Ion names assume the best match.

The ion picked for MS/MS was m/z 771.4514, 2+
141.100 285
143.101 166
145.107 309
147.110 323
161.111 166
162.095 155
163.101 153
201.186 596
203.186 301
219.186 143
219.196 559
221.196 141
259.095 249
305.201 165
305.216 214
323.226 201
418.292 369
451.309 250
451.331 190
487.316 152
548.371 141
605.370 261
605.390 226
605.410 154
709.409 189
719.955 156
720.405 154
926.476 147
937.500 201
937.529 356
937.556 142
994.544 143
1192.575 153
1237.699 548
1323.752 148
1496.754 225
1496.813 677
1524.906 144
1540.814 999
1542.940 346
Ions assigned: y1 +K[+304.2054] (451.309), y2 +P (548.371), y3 +G (605.390), y4 +D (720.405), b1 +[+304.2054]-L (418.292), b4 +SFG (709.409), b6 +LD (937.529), b7 +G (994.544), b2-H2O (487.316)
Top candidate: [+304.2054]-LSFGLDGPK[+304.2054] (0.99)
Mods: an iTRAQ 8-plex tag on the N-terminus and an iTRAQ 8-plex tag on K9 | Molecular formula: C57[13C]14H116N16[15N]2O19 | Precursor error: -12.4 ppm | Explained intensity: 19% | Bond coverage: 6 of 8 | Precursor neutral mass: 1540.888 Da | Order taken from the database: S2-G4

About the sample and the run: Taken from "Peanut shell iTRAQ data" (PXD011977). The sample analysed here came from Arachis hypogaea. Recorded for this sample: run type: fraction series; material: shell; extract: high-pH reversed-phase peptide fraction; itraq channels: mixed treatment conditions. Cleavage enzyme: trypsin. Acquired on TripleTOF 5600.